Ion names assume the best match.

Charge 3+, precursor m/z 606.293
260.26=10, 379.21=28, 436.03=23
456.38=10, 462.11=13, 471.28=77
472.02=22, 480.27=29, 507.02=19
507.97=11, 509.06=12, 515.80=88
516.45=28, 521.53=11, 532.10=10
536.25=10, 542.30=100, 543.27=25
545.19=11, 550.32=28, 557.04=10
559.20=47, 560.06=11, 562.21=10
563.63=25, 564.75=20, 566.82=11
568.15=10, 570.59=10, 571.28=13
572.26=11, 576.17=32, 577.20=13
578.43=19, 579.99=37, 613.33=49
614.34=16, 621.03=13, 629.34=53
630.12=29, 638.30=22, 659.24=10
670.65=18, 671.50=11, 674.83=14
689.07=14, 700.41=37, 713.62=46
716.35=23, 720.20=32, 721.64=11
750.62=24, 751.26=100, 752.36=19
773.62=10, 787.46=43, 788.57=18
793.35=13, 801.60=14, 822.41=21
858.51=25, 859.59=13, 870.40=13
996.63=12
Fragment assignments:
  379.21 y3
  471.28 b10-H2O^2
  480.27 b10^2
  509.06 y10^2
  515.80 b11^2
  542.30 y4
  543.27 y4 iso1
  559.20 b12^2
  613.33 y5
  614.34 y5 iso1
  629.34 b14-H2O^2
  638.30 b14^2
  700.41 y6
  720.20 b15^2
  787.46 y7
  793.35 b16^2
  858.51 y8
  859.59 y8 iso1
Rank 1: QLGC(cam)GTALSAASSAYFGR
Estimated confidence: very strong, 99%
Modified residues: carbamidomethylation on C4
Formula: C77H121N23O26S
Bonds covered: 8 of 17
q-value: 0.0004
From protein: Soluble scavenger receptor cysteine-rich domain-containing protein SSC5D (U6C3W5)
Order taken from the database: Q1-L8, S9-A10, G17-R18

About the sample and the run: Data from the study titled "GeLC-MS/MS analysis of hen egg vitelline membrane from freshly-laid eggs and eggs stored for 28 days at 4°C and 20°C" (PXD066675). Source species: Gallus gallus. Sample details: strain: Lohmann Tradition laying hens; material: egg vitelline membrane; time: 0 days (freshly laid); treatment: none (freshly laid). The proteins were cleaved with trypsin. Instrument of acquisition: LTQ Orbitrap Velos. Fragment tolerance: 0.5 m/z.